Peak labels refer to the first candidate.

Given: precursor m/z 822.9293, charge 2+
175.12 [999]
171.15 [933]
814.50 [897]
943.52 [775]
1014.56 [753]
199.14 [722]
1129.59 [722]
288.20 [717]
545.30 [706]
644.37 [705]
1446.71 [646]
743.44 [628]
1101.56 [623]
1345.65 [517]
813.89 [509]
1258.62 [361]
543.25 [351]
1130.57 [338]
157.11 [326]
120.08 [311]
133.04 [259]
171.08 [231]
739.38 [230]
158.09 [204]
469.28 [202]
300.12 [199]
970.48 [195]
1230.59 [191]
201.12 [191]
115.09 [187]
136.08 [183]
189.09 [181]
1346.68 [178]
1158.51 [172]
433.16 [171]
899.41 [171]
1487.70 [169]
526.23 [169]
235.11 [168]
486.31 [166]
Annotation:
175.12	y_1
288.20	y_2
545.30	y_5
644.37	y_6
743.44	y_7
943.52	y_9
1014.56	y_10
1129.59	y_11
1258.62	y_12
1345.65	y_13
1446.71	y_14
199.14	b_2
157.11	y_1-H2O
158.09	y_1-NH3
171.15	a_2
171.08	internal TS-H2O
189.09	internal TS
201.12	internal VT
433.16	internal TSED
Top candidate: VVTSEDAEAVVGAELR
Assignment confidence: 0.99
Mods: none
Order taken from the database: E8-A9, G12-E14

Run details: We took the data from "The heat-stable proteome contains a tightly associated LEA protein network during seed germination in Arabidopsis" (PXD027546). Origin (species): Arabidopsis thaliana. Recorded for this sample: strain: Col-0; genotype: wild type; extract: heat-stable protein fraction. The digesting enzyme was trypsin. Instrument and fragmentation method: Q Exactive HF, HCD.